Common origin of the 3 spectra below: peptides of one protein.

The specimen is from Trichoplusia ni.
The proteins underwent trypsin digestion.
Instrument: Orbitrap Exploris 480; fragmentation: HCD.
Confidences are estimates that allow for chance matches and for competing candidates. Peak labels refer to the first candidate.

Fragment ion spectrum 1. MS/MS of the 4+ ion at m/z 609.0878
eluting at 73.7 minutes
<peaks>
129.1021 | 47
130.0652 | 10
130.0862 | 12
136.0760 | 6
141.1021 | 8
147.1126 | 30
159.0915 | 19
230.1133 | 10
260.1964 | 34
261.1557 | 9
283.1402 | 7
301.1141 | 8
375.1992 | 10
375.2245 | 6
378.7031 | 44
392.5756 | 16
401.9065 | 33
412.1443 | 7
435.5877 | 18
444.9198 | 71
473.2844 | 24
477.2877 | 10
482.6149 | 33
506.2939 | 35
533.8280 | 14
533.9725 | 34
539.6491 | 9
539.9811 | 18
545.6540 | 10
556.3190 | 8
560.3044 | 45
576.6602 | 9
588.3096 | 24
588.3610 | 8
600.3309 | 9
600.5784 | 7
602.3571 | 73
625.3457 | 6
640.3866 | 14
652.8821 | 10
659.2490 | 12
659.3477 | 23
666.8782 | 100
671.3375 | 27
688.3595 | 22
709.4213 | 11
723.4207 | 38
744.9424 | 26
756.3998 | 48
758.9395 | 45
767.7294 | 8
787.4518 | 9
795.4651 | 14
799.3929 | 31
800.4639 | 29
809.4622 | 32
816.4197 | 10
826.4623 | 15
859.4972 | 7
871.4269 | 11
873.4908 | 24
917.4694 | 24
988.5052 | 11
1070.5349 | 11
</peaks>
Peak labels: [(147.1126, "y1"), (260.1964, "y2"), (375.2245, "y3"), (560.3044, "y5"), (688.3595, "y6"), (816.4197, "y7"), (917.4694, "y8"), (988.5052, "y9"), (556.3190, "b5"), (477.2877, "b8 2+"), (533.8280, "b9 2+"), (602.3571, "b10 2+"), (401.9065, "b10 3+"), (666.8782, "b11 2+"), (444.9198, "b11 3+"), (723.4207, "b12 2+"), (482.6149, "b12 3+"), (758.9395, "b13 2+"), (506.2939, "b13 3+"), (809.4622, "b14 2+"), (539.9811, "b14 3+"), (873.4908, "b15 2+"), (625.3457, "b16 3+"), (129.1021, "y1-H2O"), (130.0862, "y1-NH3"), (671.3375, "y6-NH3"), (799.3929, "y7-NH3"), (800.4639, "b14-H2O 2+"), (230.1133, "int. TQ"), (301.1141, "int. GQD")]
Peptide matches:
1. TRGQLIQRLHELATQQGQDLK: near certain, 99%

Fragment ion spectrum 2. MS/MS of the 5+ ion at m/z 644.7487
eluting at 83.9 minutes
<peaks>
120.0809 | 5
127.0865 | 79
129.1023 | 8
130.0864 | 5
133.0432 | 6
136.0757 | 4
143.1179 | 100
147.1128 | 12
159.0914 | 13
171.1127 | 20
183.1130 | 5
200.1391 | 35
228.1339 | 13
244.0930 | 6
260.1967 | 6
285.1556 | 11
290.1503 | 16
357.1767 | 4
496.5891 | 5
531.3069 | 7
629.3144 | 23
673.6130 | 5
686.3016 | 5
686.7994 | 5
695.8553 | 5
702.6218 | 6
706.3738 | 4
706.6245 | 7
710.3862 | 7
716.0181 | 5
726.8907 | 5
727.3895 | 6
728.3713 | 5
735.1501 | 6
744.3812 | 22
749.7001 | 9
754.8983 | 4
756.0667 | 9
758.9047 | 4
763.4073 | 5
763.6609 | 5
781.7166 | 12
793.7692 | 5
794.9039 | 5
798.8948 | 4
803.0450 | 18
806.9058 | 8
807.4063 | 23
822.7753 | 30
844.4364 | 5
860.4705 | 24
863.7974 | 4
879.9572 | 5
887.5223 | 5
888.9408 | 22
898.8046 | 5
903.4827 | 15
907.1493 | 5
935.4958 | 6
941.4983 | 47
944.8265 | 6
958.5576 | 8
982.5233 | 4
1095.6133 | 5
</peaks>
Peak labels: [(147.1128, "y1"), (695.8553, "y11 2+"), (744.3812, "y12 2+"), (496.5891, "y12 3+"), (794.9039, "y13 2+"), (844.4364, "y14 2+"), (879.9572, "y15 2+"), (710.3862, "y18 3+"), (756.0667, "y19 3+"), (793.7692, "y20 3+"), (822.7753, "y21 3+"), (860.4705, "y22 3+"), (903.4827, "y23 3+"), (941.4983, "y24 3+"), (171.1127, "b2"), (285.1556, "b3"), (982.5233, "b26 3+"), (129.1023, "y1-H2O"), (130.0864, "y1-NH3"), (143.1179, "a2"), (200.1391, "int. IN-CO"), (228.1339, "int. IN"), (244.0930, "int. NE"), (357.1767, "int. INE"), (159.0914, "imm(W)")]
Peptide matches:
1. GININELSLHTRIAVTPSGETWRGRWQK: near certain, 99%

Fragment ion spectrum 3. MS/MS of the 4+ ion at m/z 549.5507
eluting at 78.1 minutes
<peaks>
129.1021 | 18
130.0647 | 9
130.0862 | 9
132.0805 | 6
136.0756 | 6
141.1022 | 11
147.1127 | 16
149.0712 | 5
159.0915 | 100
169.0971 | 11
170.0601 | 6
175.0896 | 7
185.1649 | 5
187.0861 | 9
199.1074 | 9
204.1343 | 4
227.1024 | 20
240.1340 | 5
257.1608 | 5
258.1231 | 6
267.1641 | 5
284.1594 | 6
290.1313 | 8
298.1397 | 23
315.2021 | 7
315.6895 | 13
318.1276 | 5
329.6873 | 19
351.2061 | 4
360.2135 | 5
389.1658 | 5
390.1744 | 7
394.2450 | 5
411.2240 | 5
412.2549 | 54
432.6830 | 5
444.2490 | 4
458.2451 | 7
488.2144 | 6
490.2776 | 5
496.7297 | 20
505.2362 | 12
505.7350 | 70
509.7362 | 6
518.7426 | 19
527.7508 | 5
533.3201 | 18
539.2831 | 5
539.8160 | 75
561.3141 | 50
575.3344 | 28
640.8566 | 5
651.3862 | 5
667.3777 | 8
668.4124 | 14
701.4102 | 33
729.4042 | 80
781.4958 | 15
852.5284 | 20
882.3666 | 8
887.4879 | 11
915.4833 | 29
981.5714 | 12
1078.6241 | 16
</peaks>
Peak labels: [(147.1127, "y1"), (315.2021, "y3"), (412.2549, "y4"), (668.4124, "y6"), (781.4958, "y7"), (852.5284, "y8"), (981.5714, "y9"), (1078.6241, "y10"), (539.8160, "y10 2+"), (360.2135, "y10 3+"), (575.3344, "y11 2+"), (640.8566, "y12 2+"), (490.2776, "b4"), (561.3141, "b5"), (329.6873, "b6 2+"), (729.4042, "b7"), (915.4833, "b8"), (458.2451, "b8 2+"), (129.1021, "y1-H2O"), (130.0862, "y1-NH3"), (394.2450, "y4-H2O"), (651.3862, "y6-NH3"), (533.3201, "a5"), (701.4102, "a7"), (887.4879, "a8"), (141.1022, "int. AP-CO"), (169.0971, "int. AP"), (199.1074, "int. PE-CO"), (227.1024, "int. PE"), (240.1340, "int. APA"), (257.1608, "int. QK"), (258.1231, "int. AW"), (290.1313, "int. WM-CO"), (298.1397, "int. APE"), (318.1276, "int. WM"), (389.1658, "int. AWM"), (411.2240, "int. PEAL"), (539.2831, "int. PEALQ"), (667.3777, "int. PEALQK"), (136.0756, "imm(Y)"), (159.0915, "imm(W)")]
Peptide matches:
1. GRLYAPAWMAPEALQKPPAK: near certain, 99%

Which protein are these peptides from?
Integrin-linked protein kinase (LOC113497766, A0A7E5VY61).

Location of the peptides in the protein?
TRGQLIQRLHELATQQGQDLK (140-160), GININELSLHTRIAVTPSGETWRGRWQK (186-213), GRLYAPAWMAPEALQKPPAK (350-369).

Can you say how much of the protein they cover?
15% (69 of 453 residues).